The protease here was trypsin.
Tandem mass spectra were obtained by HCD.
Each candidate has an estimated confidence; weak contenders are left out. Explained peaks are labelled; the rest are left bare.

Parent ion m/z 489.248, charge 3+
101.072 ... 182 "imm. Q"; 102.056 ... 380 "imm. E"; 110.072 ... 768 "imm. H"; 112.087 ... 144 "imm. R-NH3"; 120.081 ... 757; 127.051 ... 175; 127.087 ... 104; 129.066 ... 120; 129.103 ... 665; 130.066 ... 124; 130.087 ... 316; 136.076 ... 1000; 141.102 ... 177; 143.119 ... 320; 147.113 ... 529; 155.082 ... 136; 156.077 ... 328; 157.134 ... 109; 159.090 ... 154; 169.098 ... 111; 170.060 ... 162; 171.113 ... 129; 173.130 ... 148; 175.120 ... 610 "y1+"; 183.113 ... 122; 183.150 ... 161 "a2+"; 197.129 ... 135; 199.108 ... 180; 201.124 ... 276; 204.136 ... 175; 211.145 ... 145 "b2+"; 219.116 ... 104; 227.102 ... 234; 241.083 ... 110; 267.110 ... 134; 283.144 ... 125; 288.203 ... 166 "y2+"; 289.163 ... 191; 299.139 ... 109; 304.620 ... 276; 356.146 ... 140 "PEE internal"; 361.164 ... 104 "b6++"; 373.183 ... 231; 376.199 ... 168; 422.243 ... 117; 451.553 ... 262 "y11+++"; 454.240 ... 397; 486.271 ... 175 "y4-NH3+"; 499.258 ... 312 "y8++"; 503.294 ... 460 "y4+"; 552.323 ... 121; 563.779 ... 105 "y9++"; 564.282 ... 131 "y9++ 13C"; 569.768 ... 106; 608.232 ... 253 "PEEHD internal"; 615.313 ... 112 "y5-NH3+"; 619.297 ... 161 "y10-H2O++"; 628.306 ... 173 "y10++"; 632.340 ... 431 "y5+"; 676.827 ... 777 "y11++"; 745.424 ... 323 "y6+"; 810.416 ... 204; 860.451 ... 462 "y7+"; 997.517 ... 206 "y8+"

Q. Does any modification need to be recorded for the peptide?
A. No, none.

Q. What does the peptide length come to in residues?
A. Its length is 12 residues.

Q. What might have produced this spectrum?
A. IPEEHDLESQIR, 0.99